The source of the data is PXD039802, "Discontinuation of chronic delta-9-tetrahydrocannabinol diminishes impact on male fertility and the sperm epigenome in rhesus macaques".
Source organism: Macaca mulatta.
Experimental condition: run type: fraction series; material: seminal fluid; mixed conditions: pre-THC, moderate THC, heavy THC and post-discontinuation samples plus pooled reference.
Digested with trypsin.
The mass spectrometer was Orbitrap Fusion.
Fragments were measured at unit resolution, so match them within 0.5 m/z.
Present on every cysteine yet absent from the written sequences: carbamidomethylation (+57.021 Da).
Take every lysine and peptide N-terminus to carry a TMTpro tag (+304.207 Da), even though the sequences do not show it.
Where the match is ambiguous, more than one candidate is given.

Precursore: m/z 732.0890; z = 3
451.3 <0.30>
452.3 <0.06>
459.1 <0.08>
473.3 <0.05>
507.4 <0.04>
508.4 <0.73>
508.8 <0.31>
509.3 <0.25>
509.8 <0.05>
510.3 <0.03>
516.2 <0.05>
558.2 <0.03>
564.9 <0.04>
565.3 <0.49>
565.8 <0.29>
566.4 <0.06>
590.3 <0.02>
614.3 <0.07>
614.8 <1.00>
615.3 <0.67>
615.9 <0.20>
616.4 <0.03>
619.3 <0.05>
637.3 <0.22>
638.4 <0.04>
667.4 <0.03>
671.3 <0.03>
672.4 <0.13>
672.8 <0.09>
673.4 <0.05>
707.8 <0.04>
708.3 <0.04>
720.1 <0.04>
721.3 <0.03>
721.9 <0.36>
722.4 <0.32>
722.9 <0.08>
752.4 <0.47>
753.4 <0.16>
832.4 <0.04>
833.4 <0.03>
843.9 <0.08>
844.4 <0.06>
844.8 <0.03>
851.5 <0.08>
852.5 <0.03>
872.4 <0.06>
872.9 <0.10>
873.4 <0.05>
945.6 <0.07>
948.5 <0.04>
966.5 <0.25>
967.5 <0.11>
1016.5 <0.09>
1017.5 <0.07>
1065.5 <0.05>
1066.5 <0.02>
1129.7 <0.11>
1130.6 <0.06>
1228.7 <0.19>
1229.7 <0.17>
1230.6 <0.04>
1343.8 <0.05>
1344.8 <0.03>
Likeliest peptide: GLIDELALVDVDEGK (99%)
Modifications: only the fixed ones
Elemental formula: C85[13C]14H166N18[15N]4O32
Cleavages seen: 10 of 14
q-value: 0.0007
From protein: L-lactate dehydrogenase (LDHAL6B, A0A5F7ZWT5)
Residues: 92-106
Identified fragments:
451.3 <0.30> y1
452.3 <0.06> y1 M+1
459.1 <0.08> ?
473.3 <0.05> ?
507.4 <0.04> ?
508.4 <0.73> y2
508.8 <0.31> b7++
509.3 <0.25> ?
509.8 <0.05> ?
510.3 <0.03> ?
516.2 <0.05> ?
558.2 <0.03> ?
564.9 <0.04> ?
565.3 <0.49> b8++
565.8 <0.29> ?
566.4 <0.06> ?
590.3 <0.02> ?
614.3 <0.07> ?
614.8 <1.00> b9++
615.3 <0.67> ?
615.9 <0.20> ?
616.4 <0.03> ?
619.3 <0.05> y3-H2O
637.3 <0.22> y3
638.4 <0.04> y3 M+1
667.4 <0.03> ?
671.3 <0.03> ?
672.4 <0.13> b10++
672.8 <0.09> ?
673.4 <0.05> ?
707.8 <0.04> ?
708.3 <0.04> ?
720.1 <0.04> ?
721.3 <0.03> ?
721.9 <0.36> b11++
722.4 <0.32> ?
722.9 <0.08> ?
752.4 <0.47> y4
753.4 <0.16> y4 M+1
832.4 <0.04> b5
833.4 <0.03> ?
843.9 <0.08> ?
844.4 <0.06> ?
844.8 <0.03> ?
851.5 <0.08> y5
852.5 <0.03> y5 M+1
872.4 <0.06> ?
872.9 <0.10> b14++
873.4 <0.05> ?
945.6 <0.07> b6
948.5 <0.04> y6-H2O
966.5 <0.25> y6
967.5 <0.11> y6 M+1
1016.5 <0.09> b7
1017.5 <0.07> b7 M+1
1065.5 <0.05> y7
1066.5 <0.02> y7 M+1
1129.7 <0.11> b8
1130.6 <0.06> b8 M+1
1228.7 <0.19> b9
1229.7 <0.17> b9 M+1
1230.6 <0.04> ?
1343.8 <0.05> b10
1344.8 <0.03> ?